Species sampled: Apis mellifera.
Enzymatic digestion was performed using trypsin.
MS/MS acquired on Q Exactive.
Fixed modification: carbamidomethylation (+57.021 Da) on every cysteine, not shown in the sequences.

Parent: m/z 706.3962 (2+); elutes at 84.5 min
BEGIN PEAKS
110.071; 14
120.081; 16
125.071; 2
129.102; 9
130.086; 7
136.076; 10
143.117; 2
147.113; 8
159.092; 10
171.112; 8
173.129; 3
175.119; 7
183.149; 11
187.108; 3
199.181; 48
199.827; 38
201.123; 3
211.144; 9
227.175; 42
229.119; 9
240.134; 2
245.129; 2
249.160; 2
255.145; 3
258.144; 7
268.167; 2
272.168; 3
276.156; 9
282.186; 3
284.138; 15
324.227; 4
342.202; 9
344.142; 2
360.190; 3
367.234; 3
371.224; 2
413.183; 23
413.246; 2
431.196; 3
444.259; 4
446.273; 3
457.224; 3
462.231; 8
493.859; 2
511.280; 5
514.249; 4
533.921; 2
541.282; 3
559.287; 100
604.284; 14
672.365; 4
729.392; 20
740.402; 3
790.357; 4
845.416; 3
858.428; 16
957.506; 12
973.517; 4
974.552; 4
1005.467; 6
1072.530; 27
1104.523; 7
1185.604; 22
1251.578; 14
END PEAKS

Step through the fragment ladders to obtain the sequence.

The precursor ion (m/z 706.3962, charge 2+) has a neutral mass of 1410.778 Da.

y series (read from the C-terminus; start 19.018, water plus a proton):
y1 147.113: +128.095 = K
y2 276.156: +129.043 = E
y3 462.231: +186.075 = W
y4 559.287: +97.056 = P
y5 672.365: +113.078 = L/I
y6 729.392: +57.027 = G
y7 858.428: +129.036 = E
y8 957.506: +99.078 = V
y9 1072.530: +115.024 = D
y10 1185.604: +113.074 = L/I
Beyond the last y ion, up to the whole peptide (MH+): 226.18 = perhaps L/I + L/I

That gives [gap 226.18]LDVEGLPWEK; these steps do not settle the rest. Each L may be isoleucine.

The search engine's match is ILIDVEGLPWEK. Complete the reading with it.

The gap of 226.18 is IL, calculated 226.168.
Total: 1410.776 Da calculated, 1410.778 Da from the precursor.

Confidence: high
Annotation: 129.102 [y1-18], 130.086 [y1-17], 143.117 [internal-GL-28], 147.113 [y1], 159.092 [immonium W], 171.112 [internal-GL], 183.149 [internal-LP-28], 199.181 [a2], 201.123 [internal-ID-28], 211.144 [internal-LP], 227.175 [b2], 229.119 [internal-ID], 258.144 [y2-18], 268.167 [internal-GLP], 276.156 [y2], 284.138 [internal-PW], 342.202 [internal-LID], 344.142 [internal-DVE], 413.183 [internal-PWE], 462.231 [y3], 541.282 [y4-18], 559.287 [y4], 672.365 [y5], 729.392 [y6], 858.428 [y7], 957.506 [y8], 1072.530 [y9], 1185.604 [y10]